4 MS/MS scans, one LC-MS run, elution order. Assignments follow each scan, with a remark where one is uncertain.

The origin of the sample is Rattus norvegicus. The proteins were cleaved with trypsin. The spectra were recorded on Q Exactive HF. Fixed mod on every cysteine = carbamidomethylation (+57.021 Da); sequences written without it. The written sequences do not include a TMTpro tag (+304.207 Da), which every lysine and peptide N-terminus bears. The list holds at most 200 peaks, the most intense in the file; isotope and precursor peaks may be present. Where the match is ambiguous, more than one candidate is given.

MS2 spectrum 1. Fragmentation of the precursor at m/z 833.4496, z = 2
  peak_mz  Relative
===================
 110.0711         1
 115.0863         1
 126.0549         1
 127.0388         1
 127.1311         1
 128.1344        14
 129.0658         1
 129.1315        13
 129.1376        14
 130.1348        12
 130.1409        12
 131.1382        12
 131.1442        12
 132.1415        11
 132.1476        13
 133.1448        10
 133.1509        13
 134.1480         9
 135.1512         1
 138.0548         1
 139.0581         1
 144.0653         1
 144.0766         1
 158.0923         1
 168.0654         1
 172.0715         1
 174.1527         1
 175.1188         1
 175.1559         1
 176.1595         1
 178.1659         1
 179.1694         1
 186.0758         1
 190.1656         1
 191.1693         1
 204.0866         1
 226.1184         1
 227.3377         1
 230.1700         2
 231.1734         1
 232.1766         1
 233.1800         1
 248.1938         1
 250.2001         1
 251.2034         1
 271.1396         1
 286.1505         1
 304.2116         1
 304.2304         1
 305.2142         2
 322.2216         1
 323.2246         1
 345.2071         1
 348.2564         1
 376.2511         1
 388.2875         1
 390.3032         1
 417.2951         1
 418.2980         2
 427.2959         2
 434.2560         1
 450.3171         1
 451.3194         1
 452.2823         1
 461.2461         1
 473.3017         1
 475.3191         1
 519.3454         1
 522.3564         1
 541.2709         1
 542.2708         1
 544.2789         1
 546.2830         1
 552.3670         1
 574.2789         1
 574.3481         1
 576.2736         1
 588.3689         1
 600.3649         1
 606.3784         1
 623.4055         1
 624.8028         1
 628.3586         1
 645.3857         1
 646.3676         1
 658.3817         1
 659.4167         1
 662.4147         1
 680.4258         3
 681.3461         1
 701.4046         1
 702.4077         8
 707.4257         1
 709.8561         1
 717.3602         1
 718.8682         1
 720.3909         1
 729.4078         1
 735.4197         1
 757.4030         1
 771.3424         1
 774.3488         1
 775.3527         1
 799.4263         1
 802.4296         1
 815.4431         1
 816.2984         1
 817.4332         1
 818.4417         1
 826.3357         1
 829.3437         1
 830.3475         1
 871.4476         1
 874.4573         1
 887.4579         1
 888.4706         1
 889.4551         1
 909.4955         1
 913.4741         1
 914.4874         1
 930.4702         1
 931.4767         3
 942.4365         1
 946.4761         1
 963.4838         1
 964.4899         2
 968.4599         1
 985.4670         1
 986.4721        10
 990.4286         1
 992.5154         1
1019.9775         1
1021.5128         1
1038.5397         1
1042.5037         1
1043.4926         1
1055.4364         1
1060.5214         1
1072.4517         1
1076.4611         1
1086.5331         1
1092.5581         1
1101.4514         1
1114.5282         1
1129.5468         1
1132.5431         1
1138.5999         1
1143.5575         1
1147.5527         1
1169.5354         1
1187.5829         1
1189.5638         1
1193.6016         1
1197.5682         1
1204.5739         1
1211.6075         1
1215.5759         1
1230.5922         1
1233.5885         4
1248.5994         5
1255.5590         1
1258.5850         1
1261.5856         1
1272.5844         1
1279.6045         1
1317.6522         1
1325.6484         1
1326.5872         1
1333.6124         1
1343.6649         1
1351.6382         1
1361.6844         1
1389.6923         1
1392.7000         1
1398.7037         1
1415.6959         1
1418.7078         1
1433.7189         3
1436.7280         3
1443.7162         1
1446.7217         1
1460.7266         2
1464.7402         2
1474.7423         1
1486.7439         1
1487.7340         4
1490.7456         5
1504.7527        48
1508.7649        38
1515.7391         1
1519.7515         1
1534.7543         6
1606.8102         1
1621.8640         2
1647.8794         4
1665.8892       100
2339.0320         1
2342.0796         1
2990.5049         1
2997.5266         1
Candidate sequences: {"ITSEGGDGATK and a sodium ion in place of a proton (+21.982 Da), position not fixed by the fragments": 0.40, "other": 0.60}
Peak labels:
m/z 451.32: y1
m/z 552.37: y2
m/z 623.41: y3
m/z 680.43: y4
m/z 817.43: y5
m/z 874.46: y6
m/z 931.48: y7
m/z 1060.52: y8
m/z 1147.55: y9
m/z 574.28: y9 2+
m/z 1248.60: y10
m/z 624.80: y10 2+
m/z 418.30: b1
m/z 519.35: b2
m/z 606.38: b3
m/z 735.42: b4
m/z 986.47: b7
m/z 1043.49: b8
m/z 1114.53: b9
m/z 1215.58: b10
m/z 662.41: y4-H2O
m/z 799.43: y5-H2O
m/z 913.47: y7-H2O
m/z 1042.50: y8-H2O
m/z 1129.55: y9-H2O
m/z 1230.59: y10-H2O
m/z 588.37: b3-H2O
m/z 968.46: b7-H2O
m/z 1197.57: b10-H2O
m/z 390.30: a1
m/z 707.43: a4
m/z 1086.53: a9
m/z 1187.58: a10
m/z 1665.89: parent
m/z 305.21: whole tag
m/z 127.13: tag reporter
m/z 128.13: tag reporter
m/z 129.13: tag reporter
m/z 129.14: tag reporter
m/z 130.13: tag reporter
m/z 130.14: tag reporter
m/z 131.14: tag reporter
m/z 131.14: tag reporter
m/z 132.14: tag reporter
m/z 132.15: tag reporter
m/z 133.14: tag reporter
m/z 133.15: tag reporter
m/z 134.15: tag reporter
m/z 135.15: tag reporter

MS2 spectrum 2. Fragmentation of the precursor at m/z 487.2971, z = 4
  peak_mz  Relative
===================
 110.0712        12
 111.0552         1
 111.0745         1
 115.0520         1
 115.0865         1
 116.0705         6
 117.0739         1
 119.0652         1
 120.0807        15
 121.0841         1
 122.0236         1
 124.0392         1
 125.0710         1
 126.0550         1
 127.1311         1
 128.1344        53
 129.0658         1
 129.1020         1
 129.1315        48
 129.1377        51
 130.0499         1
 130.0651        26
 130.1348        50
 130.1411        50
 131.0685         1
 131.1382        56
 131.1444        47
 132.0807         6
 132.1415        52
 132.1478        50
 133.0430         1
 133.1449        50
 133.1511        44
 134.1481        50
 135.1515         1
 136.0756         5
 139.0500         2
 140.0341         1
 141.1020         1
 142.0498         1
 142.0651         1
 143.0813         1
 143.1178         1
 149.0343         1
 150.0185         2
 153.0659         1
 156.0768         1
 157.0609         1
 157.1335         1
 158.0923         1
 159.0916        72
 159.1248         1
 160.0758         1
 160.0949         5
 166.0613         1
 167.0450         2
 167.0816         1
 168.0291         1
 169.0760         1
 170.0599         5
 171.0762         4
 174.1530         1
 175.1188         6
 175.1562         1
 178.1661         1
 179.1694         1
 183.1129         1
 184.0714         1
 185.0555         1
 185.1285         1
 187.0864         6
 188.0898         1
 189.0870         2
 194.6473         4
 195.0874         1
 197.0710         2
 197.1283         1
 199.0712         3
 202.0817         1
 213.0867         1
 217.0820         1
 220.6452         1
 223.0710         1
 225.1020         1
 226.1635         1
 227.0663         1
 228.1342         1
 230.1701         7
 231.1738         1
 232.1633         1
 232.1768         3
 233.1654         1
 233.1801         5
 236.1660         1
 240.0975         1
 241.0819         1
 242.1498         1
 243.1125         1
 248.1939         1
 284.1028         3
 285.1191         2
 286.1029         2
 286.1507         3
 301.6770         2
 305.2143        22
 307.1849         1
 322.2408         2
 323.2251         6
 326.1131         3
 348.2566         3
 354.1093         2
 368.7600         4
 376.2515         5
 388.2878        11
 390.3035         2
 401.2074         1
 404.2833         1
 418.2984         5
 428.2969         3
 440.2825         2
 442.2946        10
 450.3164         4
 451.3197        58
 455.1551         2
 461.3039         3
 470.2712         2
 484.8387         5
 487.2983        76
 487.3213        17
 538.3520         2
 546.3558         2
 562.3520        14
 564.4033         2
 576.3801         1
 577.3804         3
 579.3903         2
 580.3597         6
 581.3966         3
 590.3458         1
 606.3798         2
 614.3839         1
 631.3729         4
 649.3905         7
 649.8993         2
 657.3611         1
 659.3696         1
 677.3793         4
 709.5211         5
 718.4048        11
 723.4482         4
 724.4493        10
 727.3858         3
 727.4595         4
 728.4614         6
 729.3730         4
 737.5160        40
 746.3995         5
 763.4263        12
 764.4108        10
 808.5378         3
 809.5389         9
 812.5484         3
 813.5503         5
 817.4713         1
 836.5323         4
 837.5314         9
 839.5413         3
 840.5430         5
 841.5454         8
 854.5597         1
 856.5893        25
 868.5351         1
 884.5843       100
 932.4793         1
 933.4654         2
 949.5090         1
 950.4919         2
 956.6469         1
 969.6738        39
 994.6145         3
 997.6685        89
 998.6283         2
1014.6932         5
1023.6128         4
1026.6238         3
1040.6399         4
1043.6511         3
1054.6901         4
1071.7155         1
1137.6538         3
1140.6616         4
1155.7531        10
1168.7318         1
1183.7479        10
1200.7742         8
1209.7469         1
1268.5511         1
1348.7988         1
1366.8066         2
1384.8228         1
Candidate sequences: {"KFIWNS[Dehydrated]EK": 0.80, "KFIWNSE[Dehydrated]K": 0.05}
Peak labels, taking the likeliest candidate:
m/z 451.32: y1
m/z 226.16: y1 2+
m/z 580.36: y2
m/z 763.43: y4
m/z 949.51: y5
m/z 737.52: b1
m/z 884.58: b2
m/z 997.67: b3
m/z 1183.75: b4
m/z 1366.81: b6
m/z 562.35: y2-H2O
m/z 631.37: y3-H2O
m/z 746.40: y4-NH3
m/z 932.48: y5-NH3
m/z 1348.80: b6-H2O
m/z 709.52: a1
m/z 856.59: a2
m/z 969.67: a3
m/z 1155.75: a4
m/z 487.30: parent 4+
m/z 649.39: parent 3+
m/z 156.08: internal-NS[Dehydrated]-CO
m/z 166.06: internal-NS[Dehydrated]-H2O
m/z 171.08: internal-S[Dehydrated]E-CO
m/z 184.07: internal-NS[Dehydrated]
m/z 199.07: internal-S[Dehydrated]E
m/z 120.08: immonium F
m/z 159.09: immonium W
m/z 305.21: whole tag
m/z 127.13: tag reporter
m/z 128.13: tag reporter
m/z 129.13: tag reporter
m/z 129.14: tag reporter
m/z 130.13: tag reporter
m/z 130.14: tag reporter
m/z 131.14: tag reporter
m/z 131.14: tag reporter
m/z 132.14: tag reporter
m/z 132.15: tag reporter
m/z 133.14: tag reporter
m/z 133.15: tag reporter
m/z 134.15: tag reporter
m/z 135.15: tag reporter
m/z 121.08: immonium F 13C
m/z 160.09: immonium W 13C

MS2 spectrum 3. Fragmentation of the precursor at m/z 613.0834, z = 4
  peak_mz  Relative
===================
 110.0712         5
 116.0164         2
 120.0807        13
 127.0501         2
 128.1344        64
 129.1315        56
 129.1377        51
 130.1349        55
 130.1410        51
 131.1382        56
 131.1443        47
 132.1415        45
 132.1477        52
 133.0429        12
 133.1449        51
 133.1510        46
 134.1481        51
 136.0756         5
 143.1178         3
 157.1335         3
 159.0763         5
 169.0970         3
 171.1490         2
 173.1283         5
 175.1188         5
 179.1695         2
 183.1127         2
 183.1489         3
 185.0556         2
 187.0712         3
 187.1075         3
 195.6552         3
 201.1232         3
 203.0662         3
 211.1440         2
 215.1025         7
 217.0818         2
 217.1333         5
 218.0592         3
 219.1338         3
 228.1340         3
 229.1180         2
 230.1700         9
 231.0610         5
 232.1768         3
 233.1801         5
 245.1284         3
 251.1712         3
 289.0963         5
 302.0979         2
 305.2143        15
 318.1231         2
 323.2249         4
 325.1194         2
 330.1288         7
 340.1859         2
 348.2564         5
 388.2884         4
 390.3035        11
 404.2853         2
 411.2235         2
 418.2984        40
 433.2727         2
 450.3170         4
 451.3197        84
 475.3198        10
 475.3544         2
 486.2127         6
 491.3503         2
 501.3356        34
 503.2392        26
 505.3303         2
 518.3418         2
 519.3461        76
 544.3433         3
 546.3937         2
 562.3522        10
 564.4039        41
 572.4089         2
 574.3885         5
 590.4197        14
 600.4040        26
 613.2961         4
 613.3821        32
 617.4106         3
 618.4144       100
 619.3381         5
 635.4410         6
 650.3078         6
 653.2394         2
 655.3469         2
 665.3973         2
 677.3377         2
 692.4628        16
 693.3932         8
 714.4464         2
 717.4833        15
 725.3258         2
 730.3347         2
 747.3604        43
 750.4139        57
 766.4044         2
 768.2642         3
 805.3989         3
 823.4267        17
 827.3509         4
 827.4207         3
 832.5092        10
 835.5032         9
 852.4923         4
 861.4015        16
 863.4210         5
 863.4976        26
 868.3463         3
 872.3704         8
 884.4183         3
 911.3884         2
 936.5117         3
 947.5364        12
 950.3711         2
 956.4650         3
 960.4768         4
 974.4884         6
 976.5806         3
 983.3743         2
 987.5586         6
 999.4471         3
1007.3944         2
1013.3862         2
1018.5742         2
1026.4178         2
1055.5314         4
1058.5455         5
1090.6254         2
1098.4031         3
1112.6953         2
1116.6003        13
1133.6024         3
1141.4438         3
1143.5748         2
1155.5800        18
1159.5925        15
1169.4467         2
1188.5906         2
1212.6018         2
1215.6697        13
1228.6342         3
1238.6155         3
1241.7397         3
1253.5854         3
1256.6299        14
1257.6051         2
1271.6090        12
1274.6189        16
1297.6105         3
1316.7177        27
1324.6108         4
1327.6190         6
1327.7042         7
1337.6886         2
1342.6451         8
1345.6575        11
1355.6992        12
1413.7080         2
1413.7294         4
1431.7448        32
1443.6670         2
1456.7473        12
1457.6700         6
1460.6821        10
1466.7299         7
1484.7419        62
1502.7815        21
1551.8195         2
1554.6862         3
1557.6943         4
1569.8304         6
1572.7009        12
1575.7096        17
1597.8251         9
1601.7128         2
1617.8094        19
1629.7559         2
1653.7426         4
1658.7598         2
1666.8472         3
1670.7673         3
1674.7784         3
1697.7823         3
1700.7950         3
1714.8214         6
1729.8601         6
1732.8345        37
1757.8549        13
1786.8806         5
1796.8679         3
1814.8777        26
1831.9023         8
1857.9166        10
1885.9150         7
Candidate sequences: {"ITVVDDADTVELCGALK + a sodium ion in place of a proton (+21.982 Da) (site open)": 0.90}
Peak labels:
m/z 451.32: y1
m/z 564.40: y2
m/z 635.44: y3
m/z 692.46: y4
m/z 852.49: y5
m/z 1116.60: y7
m/z 1215.67: y8
m/z 1316.72: y9
m/z 1431.74: y10
m/z 1502.78: y11
m/z 1617.81: y12
m/z 1732.83: y13
m/z 1831.90: y14
m/z 418.30: b1
m/z 519.35: b2
m/z 618.41: b3
m/z 717.48: b4
m/z 832.51: b5
m/z 947.54: b6
m/z 1018.57: b7
m/z 1133.60: b8
m/z 1484.74: b11
m/z 1597.83: b12
m/z 1757.85: b13
m/z 1814.88: b14
m/z 1885.92: b15
m/z 546.39: y2-H2O
m/z 1413.73: y10-H2O
m/z 1714.82: y13-H2O
m/z 501.34: b2-H2O
m/z 600.40: b3-H2O
m/z 1466.73: b11-H2O
m/z 1796.87: b14-H2O
m/z 390.30: a1
m/z 491.35: a2
m/z 590.42: a3
m/z 1456.75: a11
m/z 1569.83: a12
m/z 1729.86: a13
m/z 1786.88: a14
m/z 1857.92: a15
m/z 159.08: internal-DA-CO
m/z 173.13: internal-TV-CO
m/z 183.11: internal-TV-H2O
m/z 187.07: internal-DA
m/z 187.11: internal-VD-CO
m/z 201.12: internal-TV
m/z 203.07: internal-DD-CO
m/z 215.10: internal-VD
m/z 217.08: internal-DT
m/z 218.06: internal-CG
m/z 231.06: internal-DD
m/z 289.10: internal-CGA
m/z 302.10: internal-DDA
m/z 330.13: internal-VDD
m/z 133.04: immonium C(cam)
m/z 305.21: whole tag
m/z 128.13: tag reporter
m/z 129.13: tag reporter
m/z 129.14: tag reporter
m/z 130.13: tag reporter
m/z 130.14: tag reporter
m/z 131.14: tag reporter
m/z 131.14: tag reporter
m/z 132.14: tag reporter
m/z 132.15: tag reporter
m/z 133.14: tag reporter
m/z 133.15: tag reporter
m/z 134.15: tag reporter

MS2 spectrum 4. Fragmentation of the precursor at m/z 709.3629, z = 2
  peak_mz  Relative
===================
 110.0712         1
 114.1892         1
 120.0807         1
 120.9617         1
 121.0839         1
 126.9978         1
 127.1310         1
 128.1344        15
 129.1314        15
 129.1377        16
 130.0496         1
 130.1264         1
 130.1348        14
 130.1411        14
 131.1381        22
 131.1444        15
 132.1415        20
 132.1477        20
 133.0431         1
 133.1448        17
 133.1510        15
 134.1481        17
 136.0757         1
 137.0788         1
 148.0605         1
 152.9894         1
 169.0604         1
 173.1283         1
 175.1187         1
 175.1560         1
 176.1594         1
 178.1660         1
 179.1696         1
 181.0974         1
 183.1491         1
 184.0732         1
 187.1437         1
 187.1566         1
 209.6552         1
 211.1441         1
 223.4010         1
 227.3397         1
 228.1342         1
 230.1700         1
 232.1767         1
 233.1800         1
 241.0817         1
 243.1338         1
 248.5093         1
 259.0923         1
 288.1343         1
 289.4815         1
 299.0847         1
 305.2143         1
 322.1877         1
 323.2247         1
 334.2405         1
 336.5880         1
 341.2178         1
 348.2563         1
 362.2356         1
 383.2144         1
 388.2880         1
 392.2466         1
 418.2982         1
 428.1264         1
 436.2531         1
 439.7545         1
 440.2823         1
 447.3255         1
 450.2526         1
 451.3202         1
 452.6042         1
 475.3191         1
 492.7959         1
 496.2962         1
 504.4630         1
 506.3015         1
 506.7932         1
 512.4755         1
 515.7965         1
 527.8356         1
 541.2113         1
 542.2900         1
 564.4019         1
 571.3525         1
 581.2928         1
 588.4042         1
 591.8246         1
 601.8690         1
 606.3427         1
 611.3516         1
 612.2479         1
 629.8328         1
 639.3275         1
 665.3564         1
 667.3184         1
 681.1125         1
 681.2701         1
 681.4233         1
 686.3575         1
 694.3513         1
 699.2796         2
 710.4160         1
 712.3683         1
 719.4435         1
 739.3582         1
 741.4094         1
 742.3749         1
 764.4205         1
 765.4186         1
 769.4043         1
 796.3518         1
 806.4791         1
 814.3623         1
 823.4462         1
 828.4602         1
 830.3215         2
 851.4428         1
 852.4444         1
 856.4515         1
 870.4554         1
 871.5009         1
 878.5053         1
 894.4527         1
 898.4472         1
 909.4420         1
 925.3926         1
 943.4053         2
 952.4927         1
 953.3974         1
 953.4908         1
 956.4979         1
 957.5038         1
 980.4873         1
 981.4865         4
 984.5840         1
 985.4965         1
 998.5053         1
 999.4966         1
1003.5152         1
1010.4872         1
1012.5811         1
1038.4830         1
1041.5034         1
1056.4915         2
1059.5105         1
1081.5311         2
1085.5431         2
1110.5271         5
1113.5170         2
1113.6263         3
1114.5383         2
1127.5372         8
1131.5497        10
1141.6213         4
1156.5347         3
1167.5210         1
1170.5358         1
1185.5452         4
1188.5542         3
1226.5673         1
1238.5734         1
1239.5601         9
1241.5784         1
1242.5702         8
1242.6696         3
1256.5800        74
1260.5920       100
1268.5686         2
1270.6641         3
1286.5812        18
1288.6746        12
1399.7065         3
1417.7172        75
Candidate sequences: {"GILMSALEEE plus a sodium ion in place of a proton (+21.982 Da), site not determined": 0.40, "other": 0.60}
Peak labels:
m/z 148.06: y1
m/z 428.13: y3
m/z 541.21: y4
m/z 612.25: y5
m/z 699.28: y6
m/z 830.32: y7
m/z 943.41: y8
m/z 1056.49: y9
m/z 362.24: b1
m/z 475.32: b2
m/z 588.40: b3
m/z 719.44: b4
m/z 806.48: b5
m/z 1141.62: b8
m/z 1270.66: b9
m/z 130.05: y1-H2O
m/z 259.09: y2-H2O
m/z 681.27: y6-H2O
m/z 925.39: y8-H2O
m/z 1038.48: y9-H2O
m/z 334.24: a1
m/z 447.33: a2
m/z 1113.63: a8
m/z 1242.67: a9
m/z 1417.72: parent
m/z 305.21: whole tag
m/z 127.13: tag reporter
m/z 128.13: tag reporter
m/z 129.13: tag reporter
m/z 129.14: tag reporter
m/z 130.13: tag reporter
m/z 130.14: tag reporter
m/z 131.14: tag reporter
m/z 131.14: tag reporter
m/z 132.14: tag reporter
m/z 132.15: tag reporter
m/z 133.14: tag reporter
m/z 133.15: tag reporter
m/z 134.15: tag reporter